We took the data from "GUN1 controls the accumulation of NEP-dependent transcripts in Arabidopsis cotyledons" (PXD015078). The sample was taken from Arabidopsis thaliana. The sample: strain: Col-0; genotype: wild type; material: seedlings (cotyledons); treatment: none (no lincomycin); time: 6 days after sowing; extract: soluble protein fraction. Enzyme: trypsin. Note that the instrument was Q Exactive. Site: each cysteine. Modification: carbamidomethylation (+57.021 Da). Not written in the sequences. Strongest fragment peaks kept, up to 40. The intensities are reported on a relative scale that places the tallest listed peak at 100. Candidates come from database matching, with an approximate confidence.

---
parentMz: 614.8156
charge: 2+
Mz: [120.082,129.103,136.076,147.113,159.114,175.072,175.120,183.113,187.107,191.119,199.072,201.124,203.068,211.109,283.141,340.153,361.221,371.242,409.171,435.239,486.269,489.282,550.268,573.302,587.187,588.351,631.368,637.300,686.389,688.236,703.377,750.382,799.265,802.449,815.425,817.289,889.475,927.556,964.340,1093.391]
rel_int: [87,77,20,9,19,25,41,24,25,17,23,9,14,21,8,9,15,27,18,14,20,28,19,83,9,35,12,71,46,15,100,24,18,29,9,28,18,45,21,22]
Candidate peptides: {"[Gln->pyro-Glu]-QVESVDVQSVR": "firm, 99%"}
Chemical formula: C51H85N15O20 | Calculated monoisotopic mass: 1227.6095 Da | Cleavages seen: 8 of 10
Peak identities: 175.120 is y1; 361.221 is y3; 489.282 is y4; 588.351 is y5; 703.377 is y6; 802.449 is y7; 889.475 is y8; 211.109 is b2; 340.153 is b3; 409.171 is b4-H2O; 183.113 is a2